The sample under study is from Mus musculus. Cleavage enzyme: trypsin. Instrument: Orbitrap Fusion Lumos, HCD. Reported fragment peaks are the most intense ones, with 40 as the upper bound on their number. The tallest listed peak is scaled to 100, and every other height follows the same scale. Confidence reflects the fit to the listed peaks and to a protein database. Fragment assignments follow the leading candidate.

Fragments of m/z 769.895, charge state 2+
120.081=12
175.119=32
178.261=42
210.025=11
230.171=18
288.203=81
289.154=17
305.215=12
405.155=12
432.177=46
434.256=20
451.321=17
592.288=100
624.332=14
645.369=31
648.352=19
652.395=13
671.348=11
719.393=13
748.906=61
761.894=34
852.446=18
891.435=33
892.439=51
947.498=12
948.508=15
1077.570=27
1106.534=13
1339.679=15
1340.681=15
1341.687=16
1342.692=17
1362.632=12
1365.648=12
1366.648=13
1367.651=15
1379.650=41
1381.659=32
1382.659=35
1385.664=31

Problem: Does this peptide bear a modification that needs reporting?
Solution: Yes, specifically a TMTpro tag on the N-terminus and carbamidomethylation on C9.

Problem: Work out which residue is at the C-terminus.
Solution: Residue: arginine (R).

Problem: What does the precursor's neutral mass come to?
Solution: 1537.775 Da. Working: subtract the proton mass 1.00728 from the m/z, then multiply by 2.

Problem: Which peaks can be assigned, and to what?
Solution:
175.119 y(1) +R
592.288 y(5)
891.435 y(8) +ALD
434.256 b(1) +[TMTpro]-E
648.352 b(3) +VD
719.393 b(4) +A
947.498 b(6) +LD
405.155 y(3)-17
305.215 tag ion

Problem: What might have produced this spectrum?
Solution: [TMTpro]-EVDALDGLC[Carbamidomethyl]SR
Reliability: 99%

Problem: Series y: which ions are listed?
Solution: y1, y5 and y8.

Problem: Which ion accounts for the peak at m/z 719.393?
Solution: The ion b(4) gives the peak at m/z 719.393; it corresponds to the first 4 residues (EVDA), charge 1+.